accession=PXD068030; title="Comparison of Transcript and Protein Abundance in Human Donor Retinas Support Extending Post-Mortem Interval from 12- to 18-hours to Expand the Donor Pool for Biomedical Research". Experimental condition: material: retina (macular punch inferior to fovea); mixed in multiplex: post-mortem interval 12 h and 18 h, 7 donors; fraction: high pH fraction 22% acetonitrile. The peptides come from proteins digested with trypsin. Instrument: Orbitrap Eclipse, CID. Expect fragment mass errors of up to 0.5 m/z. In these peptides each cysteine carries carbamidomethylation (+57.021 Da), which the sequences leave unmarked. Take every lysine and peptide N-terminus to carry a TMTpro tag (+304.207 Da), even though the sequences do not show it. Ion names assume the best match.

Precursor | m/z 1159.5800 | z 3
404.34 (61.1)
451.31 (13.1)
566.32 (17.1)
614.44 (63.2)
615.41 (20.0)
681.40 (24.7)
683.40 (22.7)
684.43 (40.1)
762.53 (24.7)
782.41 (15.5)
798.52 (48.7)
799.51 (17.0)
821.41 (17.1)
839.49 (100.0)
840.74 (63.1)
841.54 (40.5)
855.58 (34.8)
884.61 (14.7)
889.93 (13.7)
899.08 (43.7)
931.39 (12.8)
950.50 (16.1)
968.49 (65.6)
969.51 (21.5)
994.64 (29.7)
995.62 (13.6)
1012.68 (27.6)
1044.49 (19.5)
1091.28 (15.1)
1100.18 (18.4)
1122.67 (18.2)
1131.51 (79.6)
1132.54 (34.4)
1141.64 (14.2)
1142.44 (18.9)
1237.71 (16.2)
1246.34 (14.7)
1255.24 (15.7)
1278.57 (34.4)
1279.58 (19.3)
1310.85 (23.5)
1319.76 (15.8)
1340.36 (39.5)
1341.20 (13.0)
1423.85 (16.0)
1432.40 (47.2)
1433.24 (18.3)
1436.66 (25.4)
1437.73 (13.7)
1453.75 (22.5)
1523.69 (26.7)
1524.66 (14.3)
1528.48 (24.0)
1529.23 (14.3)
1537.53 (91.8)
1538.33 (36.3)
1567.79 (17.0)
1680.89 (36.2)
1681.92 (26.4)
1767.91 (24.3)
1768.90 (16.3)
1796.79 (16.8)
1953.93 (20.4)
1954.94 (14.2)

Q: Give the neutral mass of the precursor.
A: Neutral mass = 3 × (m/z − 1.00728) = 3475.718 Da.

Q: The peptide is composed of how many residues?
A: Its length is 27 residues.

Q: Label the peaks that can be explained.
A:
451.31  y1
566.32  y2
681.40  y3
782.41  y4
839.49  y5
968.49  y6
1131.51  y7
1278.57  y8
1436.66  y10
1523.69  y11
762.53  y11²⁺
855.58  y13²⁺
1796.79  y14
899.08  y14²⁺
1012.68  y16²⁺
1340.36  y22²⁺
1432.40  y24²⁺
1537.53  y26²⁺
404.34  b1
614.44  b3
798.52  b5
994.64  b7
1122.67  b8
1237.71  b9
1453.75  b11
1567.79  b12
1680.89  b13
840.74  b13²⁺
1767.91  b14
884.61  b14²⁺
1953.93  b16
1100.18  b19²⁺
1255.24  b21²⁺
1319.76  b22²⁺
821.41  y5-H2O
950.50  y6-H2O
889.93  y14-H2O²⁺
1091.28  b19-H2O²⁺
1246.34  b21-H2O²⁺
1310.85  b22-H2O²⁺
615.41  b3 M+1
799.51  b5 M+1
969.51  y6 M+1
995.62  b7 M+1
1132.54  y7 M+1
1279.58  y8 M+1
1437.73  y10 M+1
1524.66  y11 M+1
1681.92  b13 M+1
1768.90  b14 M+1
1954.94  b16 M+1

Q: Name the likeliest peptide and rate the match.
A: VPLPSPVQDSENLSGESGTFYEGTDDK
Confidence: confident